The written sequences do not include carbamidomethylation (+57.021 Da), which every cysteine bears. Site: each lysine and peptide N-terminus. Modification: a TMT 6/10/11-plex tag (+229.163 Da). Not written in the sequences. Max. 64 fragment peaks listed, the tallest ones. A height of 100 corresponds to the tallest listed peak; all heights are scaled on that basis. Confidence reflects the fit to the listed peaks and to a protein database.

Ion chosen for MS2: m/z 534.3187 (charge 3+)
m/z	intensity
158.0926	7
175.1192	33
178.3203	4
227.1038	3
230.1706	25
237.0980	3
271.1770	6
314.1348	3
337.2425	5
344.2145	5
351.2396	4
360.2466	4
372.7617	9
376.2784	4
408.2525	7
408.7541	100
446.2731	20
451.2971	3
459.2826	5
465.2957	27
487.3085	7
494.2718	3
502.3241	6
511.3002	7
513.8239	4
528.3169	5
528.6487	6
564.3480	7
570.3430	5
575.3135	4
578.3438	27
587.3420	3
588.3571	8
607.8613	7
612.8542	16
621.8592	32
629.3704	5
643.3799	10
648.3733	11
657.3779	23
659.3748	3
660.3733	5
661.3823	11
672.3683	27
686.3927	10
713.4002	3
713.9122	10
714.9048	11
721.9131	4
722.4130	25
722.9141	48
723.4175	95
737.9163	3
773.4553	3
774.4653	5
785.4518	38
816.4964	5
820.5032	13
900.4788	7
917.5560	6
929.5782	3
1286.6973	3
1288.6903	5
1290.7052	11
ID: NKDLPESALR (prob. 0.99)
Modified residues: only the fixed ones
Formula: C64[13C]8H123N17[15N]2O21
Error: -0.5 ppm
Cleavages seen: 9 of 9
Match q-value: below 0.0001
Organism: Homo sapiens
Measured neutral mass: 1599.934 Da
Residues the ladder does not order: none
Peak assignments:
158.0926	7	y1-NH3
175.1192	33	y1
178.3203	4	?
227.1038	3	int PE
230.1706	25	tag ion
237.0980	3	?
271.1770	6	y2-NH3
314.1348	3	int PES
337.2425	5	?
344.2145	5	b1
351.2396	4	b2^2
360.2466	4	?
372.7617	9	?
376.2784	4	?
408.2525	7	?
408.7541	100	b3^2
446.2731	20	y4
451.2971	3	?
459.2826	5	?
465.2957	27	b4^2
487.3085	7	?
494.2718	3	?
502.3241	6	?
511.3002	7	?
513.8239	4	b5^2
528.3169	5	p-H2O^3
528.6487	6	p-NH3^3
564.3480	7	?
570.3430	5	?
575.3135	4	y5
578.3438	27	b6^2
587.3420	3	?
588.3571	8	?
607.8613	7	?
612.8542	16	b7-H2O^2
621.8592	32	b7^2
629.3704	5	y9^2
643.3799	10	?
648.3733	11	b8-H2O^2
657.3779	23	b8^2
659.3748	3	?
660.3733	5	?
661.3823	11	?
672.3683	27	y6
686.3927	10	?
713.4002	3	?
713.9122	10	?
714.9048	11	?
721.9131	4	?
722.4130	25	?
722.9141	48	?
723.4175	95	?
737.9163	3	?
773.4553	3	?
774.4653	5	?
785.4518	38	y7
816.4964	5	b3
820.5032	13	?
900.4788	7	y8
917.5560	6	?
929.5782	3	b4
1286.6973	3	?
1288.6903	5	?
1290.7052	11	?

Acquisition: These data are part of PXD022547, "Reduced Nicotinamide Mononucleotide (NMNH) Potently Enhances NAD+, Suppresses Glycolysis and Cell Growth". In terms of species, the sample is from Homo sapiens. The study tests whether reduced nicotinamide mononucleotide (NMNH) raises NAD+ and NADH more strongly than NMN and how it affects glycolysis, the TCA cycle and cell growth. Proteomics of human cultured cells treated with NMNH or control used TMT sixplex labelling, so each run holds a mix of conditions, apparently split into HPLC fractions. The sample: material: cultured cells. Digestion: trypsin. Instrument used: Orbitrap Fusion Lumos. Fragmentation used: HCD.